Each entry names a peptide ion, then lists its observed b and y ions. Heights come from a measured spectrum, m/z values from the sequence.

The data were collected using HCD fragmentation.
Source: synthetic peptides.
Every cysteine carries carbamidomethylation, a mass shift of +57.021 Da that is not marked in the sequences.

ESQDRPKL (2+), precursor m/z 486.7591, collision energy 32
132.102	29	y1
217.082	40	b2
260.197	15	y2
357.250	24	y3
421.212	56	b7(2+)
422.238	67	y7(2+)
513.351	61	y4
616.269	21	b5
628.378	100	y5
756.436	79	y6
841.416	21	b7
843.468	29	y7

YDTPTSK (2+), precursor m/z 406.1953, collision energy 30
147.113	19	y1
234.145	37	y2
279.098	51	b2
335.193	18	y3
432.245	100	y4
533.293	78	y5
648.320	94	y6

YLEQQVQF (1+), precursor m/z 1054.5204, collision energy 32
277.155	100	b2
294.145	29	y2
406.197	65	b3
534.256	44	b4
662.314	50	b5
761.383	17	b6

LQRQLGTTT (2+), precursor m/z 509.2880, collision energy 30
120.066	100	y1
221.113	89	y2
242.150	20	b2
398.251	12	b3
526.310	16	b4
639.394	57	b5
696.415	56	b6
776.426	52	y7
797.463	100	b7
898.510	31	b8
904.485	11	y8

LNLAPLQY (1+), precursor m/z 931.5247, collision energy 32
182.081	2	y1
228.134	58	b2
310.140	62	y2
341.218	57	b3
412.255	11	b4
423.224	15	y3
509.308	4	b5
520.277	100	y4
591.314	14	y5
622.392	4	b6

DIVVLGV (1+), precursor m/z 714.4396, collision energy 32
175.108	2	y2
229.118	37	b2
288.192	5	y3
328.187	100	b3
387.260	3	y4
427.255	36	b4
540.339	2	b5
597.361	1	b6

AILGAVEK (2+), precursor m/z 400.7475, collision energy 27
147.113	11	y1
185.128	44	b2
276.155	26	y2
298.213	3	b3
308.687	8	y6(2+)
375.224	10	y3
446.261	9	y4
503.282	53	y5
616.366	100	y6
729.451	1	y7

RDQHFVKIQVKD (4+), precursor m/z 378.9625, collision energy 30
134.045	23	y1
262.140	33	y2
269.130	32	b4(2+)
272.135	100	b2
301.679	2	y5(2+)
342.664	41	b5(2+)
361.208	15	y3
365.727	11	y6(2+)
371.885	10	y9(3+)
384.881	3	b9(3+)
392.198	24	b6(2+)
400.194	57	b3
414.572	3	y10(3+)
415.261	13	y7(2+)
456.246	8	b7(2+)
488.795	16	y8(2+)
489.267	13	y4
512.788	6	b8(2+)
537.253	48	b4
557.324	4	y9(2+)
576.817	7	b9(2+)
602.351	13	y5
684.321	10	b5
730.446	16	y6
783.390	15	b6